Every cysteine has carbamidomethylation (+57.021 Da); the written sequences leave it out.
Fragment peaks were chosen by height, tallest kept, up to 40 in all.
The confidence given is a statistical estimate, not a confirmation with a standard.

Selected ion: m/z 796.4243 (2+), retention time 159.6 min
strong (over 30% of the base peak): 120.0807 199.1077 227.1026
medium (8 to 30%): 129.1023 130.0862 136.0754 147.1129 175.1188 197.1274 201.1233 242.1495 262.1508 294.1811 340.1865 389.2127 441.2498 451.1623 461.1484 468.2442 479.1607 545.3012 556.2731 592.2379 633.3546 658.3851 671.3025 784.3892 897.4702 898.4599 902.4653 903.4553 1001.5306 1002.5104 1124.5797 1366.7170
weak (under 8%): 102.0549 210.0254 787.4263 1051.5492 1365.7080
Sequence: PELQNLLLDDFFK [very strong]
Formula: C75H114N16O22
Calculated monoisotopic mass: 1590.8294 Da
Precursor error: +2.9 ppm
Bond coverage: 10 of 12
Protein match: 6-phosphogluconate dehydrogenase, decarboxylating (PGD, P52209)
Neutral mass: 1590.834 Da
Peak assignments: {"F immonium": 120.08, "b2": 227.10, "a2": 199.11, "y6": 784.39, "y1": 147.11, "b3": 340.19, "y7": 897.47, "y1-H2O": 129.10, "y2": 294.18, "y4": 556.27, "y1-NH3": 130.09, "y5": 671.30, "int LQ": 242.15, "b4": 468.24, "y3": 441.25, "E immonium": 102.05}

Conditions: The sample was taken from Homo sapiens. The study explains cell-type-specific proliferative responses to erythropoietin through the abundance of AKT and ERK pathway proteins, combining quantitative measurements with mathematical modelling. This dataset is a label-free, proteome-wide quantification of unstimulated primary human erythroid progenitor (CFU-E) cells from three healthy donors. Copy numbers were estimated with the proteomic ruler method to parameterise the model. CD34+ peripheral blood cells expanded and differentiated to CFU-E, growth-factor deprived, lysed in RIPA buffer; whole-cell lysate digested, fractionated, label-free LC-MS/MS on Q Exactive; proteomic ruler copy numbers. Experimental condition: strain: primary erythroid progenitor (CFU-E) cells; material: whole cell lysate; clinical group: healthy donor; treatment: unstimulated, growth factor deprived; method: label-free LC-MS/MS, Q Exactive. Fragmentation type: HCD.